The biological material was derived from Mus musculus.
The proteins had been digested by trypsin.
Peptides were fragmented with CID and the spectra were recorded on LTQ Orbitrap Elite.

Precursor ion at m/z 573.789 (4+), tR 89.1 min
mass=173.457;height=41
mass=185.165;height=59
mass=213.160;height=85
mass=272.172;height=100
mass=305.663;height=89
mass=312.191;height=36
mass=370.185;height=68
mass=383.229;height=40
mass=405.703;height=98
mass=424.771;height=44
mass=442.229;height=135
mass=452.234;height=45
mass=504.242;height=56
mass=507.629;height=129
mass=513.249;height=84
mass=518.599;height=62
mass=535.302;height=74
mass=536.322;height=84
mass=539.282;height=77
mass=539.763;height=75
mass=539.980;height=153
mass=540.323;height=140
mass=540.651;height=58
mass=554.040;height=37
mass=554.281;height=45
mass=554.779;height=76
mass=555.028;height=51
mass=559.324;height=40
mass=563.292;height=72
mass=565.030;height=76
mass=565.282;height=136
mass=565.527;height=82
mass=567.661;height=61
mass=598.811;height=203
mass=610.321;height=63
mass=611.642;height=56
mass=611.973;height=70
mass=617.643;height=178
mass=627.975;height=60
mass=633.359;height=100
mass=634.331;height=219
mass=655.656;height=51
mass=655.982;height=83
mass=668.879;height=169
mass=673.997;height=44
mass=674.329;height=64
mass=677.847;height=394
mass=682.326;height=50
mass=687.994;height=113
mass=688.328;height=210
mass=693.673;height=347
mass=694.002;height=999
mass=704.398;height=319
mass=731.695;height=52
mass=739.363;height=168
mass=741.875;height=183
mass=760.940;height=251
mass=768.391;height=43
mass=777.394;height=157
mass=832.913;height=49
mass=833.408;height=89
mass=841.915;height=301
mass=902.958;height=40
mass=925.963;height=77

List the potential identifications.
1. VIDNPAEAQSAALEEGHAWRK (99%)

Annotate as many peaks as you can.
185.17,a2
213.16,b2
442.23,b4
452.23,y12+++
518.60,y14+++
539.28,b5
554.78,y9-NH3++
563.29,y9++
598.81,y10++
610.32,b6
617.64,y17+++
634.33,y11++
655.66,y18+++
677.85,y12++
694.00,y19+++
731.70,y20+++
739.36,b7
741.88,y13++
768.39,y14-H2O++
777.39,y14++
832.91,y15-H2O++
833.41,y15-NH3++
841.92,y15++
925.96,y17++

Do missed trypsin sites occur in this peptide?
The sequence shows 1: after R20.

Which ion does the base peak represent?
m/z: 694.002 | Ion: y19+++ | Description: the last 19 residues (DNPAEAQSAALEEGHAWRK), charge 3+

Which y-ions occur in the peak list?
y9, y10, y11, y12, y13, y14, y15, y17, y18, y19 and y20.

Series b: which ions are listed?
b2, b4, b5, b6 and b7.